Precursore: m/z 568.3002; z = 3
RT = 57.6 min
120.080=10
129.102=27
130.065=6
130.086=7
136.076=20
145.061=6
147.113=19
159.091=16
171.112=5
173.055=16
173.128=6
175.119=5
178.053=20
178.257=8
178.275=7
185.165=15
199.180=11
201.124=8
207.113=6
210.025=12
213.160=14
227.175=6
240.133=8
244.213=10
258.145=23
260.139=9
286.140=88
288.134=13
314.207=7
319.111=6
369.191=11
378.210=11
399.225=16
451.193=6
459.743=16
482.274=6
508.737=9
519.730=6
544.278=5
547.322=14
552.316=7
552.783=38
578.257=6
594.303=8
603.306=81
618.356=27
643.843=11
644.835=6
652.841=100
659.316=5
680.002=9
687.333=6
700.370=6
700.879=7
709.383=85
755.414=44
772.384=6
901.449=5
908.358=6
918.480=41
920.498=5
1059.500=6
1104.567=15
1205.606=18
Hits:
1. DGLLVTWYHAANSKK (confidence 99%)
Modified residues: none
Cleavages seen: 10 of 14
Organism: Mus musculus
Measured neutral mass: 1701.879 Da
Annotated peaks: [(129.102, "y1-H2O"), (130.086, "y1-NH3"), (136.076, "Imm-Y"), (145.061, "a2"), (147.113, "y1"), (159.091, "Imm-W"), (171.112, "int GL"), (173.055, "b2"), (173.128, "int VT-CO"), (185.165, "int LV-CO"), (199.180, "int LL-CO"), (201.124, "int VT"), (213.160, "int LV"), (227.175, "int LL"), (258.145, "a3"), (260.139, "int TW-CO"), (286.140, "b3"), (288.134, "int TW"), (314.207, "int LVT"), (378.210, "y7^2"), (399.225, "b4"), (459.743, "y8^2"), (547.322, "y5"), (552.783, "y9^2"), (594.303, "y10-H2O^2"), (603.306, "y10^2"), (618.356, "y6"), (652.841, "y11^2"), (709.383, "y12^2"), (755.414, "y7"), (901.449, "y8-NH3"), (918.480, "y8"), (1104.567, "y9"), (1205.606, "y10")]

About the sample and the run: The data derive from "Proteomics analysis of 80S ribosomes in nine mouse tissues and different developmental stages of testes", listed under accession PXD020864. Sample species: Mus musculus. The sample: material: kidney; time: adult; extract: 80S ribosome (monosome) proteins. The protein sample was treated with trypsin for digestion. Instrument: Orbitrap Fusion Lumos; fragmentation: HCD.